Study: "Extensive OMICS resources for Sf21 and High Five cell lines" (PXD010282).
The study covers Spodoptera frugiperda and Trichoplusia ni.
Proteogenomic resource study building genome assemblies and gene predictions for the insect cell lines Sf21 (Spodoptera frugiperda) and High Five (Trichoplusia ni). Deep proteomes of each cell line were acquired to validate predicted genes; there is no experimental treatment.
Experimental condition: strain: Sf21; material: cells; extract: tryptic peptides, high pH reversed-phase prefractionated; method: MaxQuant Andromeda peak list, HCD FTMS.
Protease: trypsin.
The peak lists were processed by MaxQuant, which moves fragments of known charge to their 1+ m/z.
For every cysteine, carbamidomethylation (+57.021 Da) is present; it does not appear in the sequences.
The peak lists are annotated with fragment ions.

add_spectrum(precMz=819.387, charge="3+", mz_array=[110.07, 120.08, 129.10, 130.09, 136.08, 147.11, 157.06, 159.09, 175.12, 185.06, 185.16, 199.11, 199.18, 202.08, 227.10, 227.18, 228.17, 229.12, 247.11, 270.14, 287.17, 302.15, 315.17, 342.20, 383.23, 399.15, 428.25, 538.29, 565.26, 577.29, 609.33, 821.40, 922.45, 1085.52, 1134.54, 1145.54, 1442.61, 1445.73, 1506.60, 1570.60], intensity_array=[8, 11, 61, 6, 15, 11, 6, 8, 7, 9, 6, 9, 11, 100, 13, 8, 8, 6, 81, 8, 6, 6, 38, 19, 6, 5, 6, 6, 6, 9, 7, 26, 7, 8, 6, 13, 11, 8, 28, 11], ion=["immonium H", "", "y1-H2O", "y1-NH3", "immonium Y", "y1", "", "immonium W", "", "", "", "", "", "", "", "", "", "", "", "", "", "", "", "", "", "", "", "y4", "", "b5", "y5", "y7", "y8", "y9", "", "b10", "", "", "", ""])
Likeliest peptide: GPWVHPEIDNPEYTPDAN(deam)LYK [85%] / other [15%]
Calculated mass: 2455.1332 Da
Matched intensity: 29%
Cleavages seen: 8 of 20
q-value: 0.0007
Protein's organism: Spodoptera frugiperda
Neutral mass: 2455.139 Da